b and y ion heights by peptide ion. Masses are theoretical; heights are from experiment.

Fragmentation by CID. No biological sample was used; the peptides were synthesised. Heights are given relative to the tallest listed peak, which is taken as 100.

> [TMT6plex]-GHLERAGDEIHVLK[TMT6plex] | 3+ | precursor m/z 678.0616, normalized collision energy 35
287.19, 2% b1
363.25, 6% y4++
376.28, 16% y1
411.74, 2% b5++
419.79, 3% y5++
424.25, 2% b2
447.26, 3% b6++
475.77, 4% b7++
484.31, 10% y6++
489.36, 41% y2
533.29, 100% b8++
537.33, 3% b3
541.82, 3% y7++
570.33, 1% y8++
588.43, 23% y3
597.81, 28% b9++
605.85, 3% y9++
654.35, 16% b10++
666.38, 13% b4
683.90, 7% y10++
722.88, 36% b11++
725.49, 8% y4
748.43, 2% y11++
772.41, 30% b12++
804.97, 4% y12++
828.95, 11% b13++
838.57, 12% y5
873.50, 6% y13++
893.52, 2% b6
950.54, 2% b7
967.61, 27% y6
1065.56, 8% b8
1082.64, 1% y7
1194.61, 4% b9
1210.70, 1% y9
1307.69, 5% b10

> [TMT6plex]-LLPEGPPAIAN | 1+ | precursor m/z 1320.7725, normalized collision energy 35
456.34, 24% b2
553.39, 2% b3
582.32, 15% y6
639.35, 8% y7
682.43, 48% b4
739.46, 35% b5
836.51, 8% b6
865.44, 67% y9
933.56, 1% b7
978.53, 22% y10
1004.60, 34% b8
1117.68, 94% b9
1188.72, 100% b10

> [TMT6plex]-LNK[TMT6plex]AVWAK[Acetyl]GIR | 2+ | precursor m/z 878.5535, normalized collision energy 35
343.25, 9% b1
345.22, 12% y3
457.30, 12% b2
492.83, 18% b5++
515.33, 12% y4
585.87, 13% b6++
586.37, 23% y5
621.39, 19% b7++
650.41, 10% y9++
706.44, 49% b8++
707.43, 39% y10++
734.96, 86% b9++
772.45, 49% y6
791.50, 55% b10++
814.56, 100% b3
871.51, 15% y7
885.59, 22% b4
942.55, 41% y8
984.66, 52% b5
1170.74, 25% b6
1241.78, 19% b7
1299.81, 15% y9
1411.88, 15% b8
1413.85, 42% y10
1468.90, 10% b9
1581.99, 30% b10

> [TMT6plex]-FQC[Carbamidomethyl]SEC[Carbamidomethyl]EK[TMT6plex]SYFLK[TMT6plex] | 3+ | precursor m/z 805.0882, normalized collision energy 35
376.28, 67% y1
377.24, 33% b1
400.25, 4% y4++
443.77, 3% y5++
489.36, 44% y2
505.30, 24% b2
622.39, 78% y6++
636.43, 57% y3
665.33, 14% b3
686.92, 24% y7++
752.36, 38% b4
764.37, 65% b8++
766.93, 78% y8++
807.89, 9% b9++
831.45, 16% y9++
874.97, 59% y10++
881.40, 49% b5
886.52, 51% y5
889.42, 77% b10++
954.98, 37% y11++
962.95, 46% b11++
1019.01, 100% y12++
1041.43, 11% b6
1170.48, 41% b7
1243.78, 8% y6
1372.82, 3% y7
1527.73, 3% b8
1532.85, 4% y8
1661.90, 1% y9
1777.83, 1% b10

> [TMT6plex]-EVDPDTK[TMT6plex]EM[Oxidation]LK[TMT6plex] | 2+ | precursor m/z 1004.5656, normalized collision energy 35
359.21, 6% b1
573.31, 100% b3
612.38, 17% y6++
686.87, 89% b8++
718.42, 72% y8++
785.39, 33% b5
825.46, 6% y10++
1223.74, 22% y6
1372.74, 22% b8
1435.82, 67% y8

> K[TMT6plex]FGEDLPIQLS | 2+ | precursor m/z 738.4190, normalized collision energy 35
347.19, 3% y3
505.33, 2% b2
508.78, 2% b7++
557.33, 27% y5
562.36, 2% b3
565.33, 4% b8++
629.36, 37% b9++
670.41, 4% y6
685.90, 100% b10++
691.40, 3% b4
806.42, 4% b5
919.51, 46% b6
971.50, 1% y9
1129.65, 15% b8

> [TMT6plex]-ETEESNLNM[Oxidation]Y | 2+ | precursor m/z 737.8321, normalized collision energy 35
329.12, 27% y2
359.21, 3% b1
443.16, 52% y3
460.26, 6% b2
556.24, 24% y4
589.30, 18% b3
670.29, 15% y5
718.35, 33% b4
757.32, 12% y6
805.38, 21% b5
886.36, 9% y7
919.42, 36% b6
1015.40, 3% y8
1032.50, 100% b7
1146.55, 45% b8

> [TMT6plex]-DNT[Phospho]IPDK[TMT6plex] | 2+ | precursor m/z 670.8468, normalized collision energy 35
345.20, 17% b1
376.28, 53% y1
441.73, 2% y5++
459.24, 12% b2
491.30, 4% y2
498.75, 3% y6++
588.36, 100% y3
640.25, 16% b3
701.44, 56% y4
753.34, 5% b4
850.39, 2% b5
965.42, 16% b6
996.50, 5% y6

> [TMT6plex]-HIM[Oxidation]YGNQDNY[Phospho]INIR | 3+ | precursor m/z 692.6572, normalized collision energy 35
288.20, 12% y2
314.18, 15% b3++
367.23, 13% b1
379.68, 3% y5++
395.71, 9% b4++
402.25, 20% y3
424.22, 7% b5++
436.70, 9% y6++
480.31, 19% b2
481.24, 21% b6++
494.22, 7% y7++
515.33, 32% y4
545.27, 45% b7++
558.25, 30% y8++
602.78, 51% b8++
615.27, 26% y9++
627.35, 100% b3
643.78, 80% y10++
659.81, 52% b9++
725.31, 15% y11++
758.36, 21% y5
781.32, 25% b10++
790.41, 20% b4
798.83, 11% y12++
837.86, 7% b11++
847.43, 25% b5
855.37, 10% y13++
872.40, 32% y6
894.88, 18% b12++
951.43, 26% b13++
961.48, 26% b6
987.43, 38% y7
1089.53, 4% b7
1115.49, 2% y8
1204.56, 2% b8
1229.53, 17% y9
1286.55, 3% y10

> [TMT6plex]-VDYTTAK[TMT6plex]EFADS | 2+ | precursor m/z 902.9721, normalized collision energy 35
329.24, 3% b1
444.27, 19% b2
607.33, 4% b3
619.36, 11% b7++
683.88, 15% b8++
708.38, 3% b4
757.42, 21% b9++
792.94, 15% b10++
809.42, 3% b5
850.45, 100% b11++
880.46, 7% b6
925.48, 4% y6
996.52, 4% y7
1097.57, 4% y8
1198.62, 5% y9
1361.68, 13% y10
1476.71, 5% y11

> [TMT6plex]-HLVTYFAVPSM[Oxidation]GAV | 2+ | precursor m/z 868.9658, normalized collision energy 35
393.18, 1% y4
480.21, 2% y5
531.30, 5% b7++
577.27, 70% y6
579.38, 4% b3
580.84, 2% b8++
676.33, 6% y7
680.43, 2% b4
747.37, 2% y8
774.91, 5% b12++
810.43, 10% b13++
843.49, 5% b5
894.44, 1% y9
990.56, 8% b6
1061.60, 19% b7
1160.67, 100% b8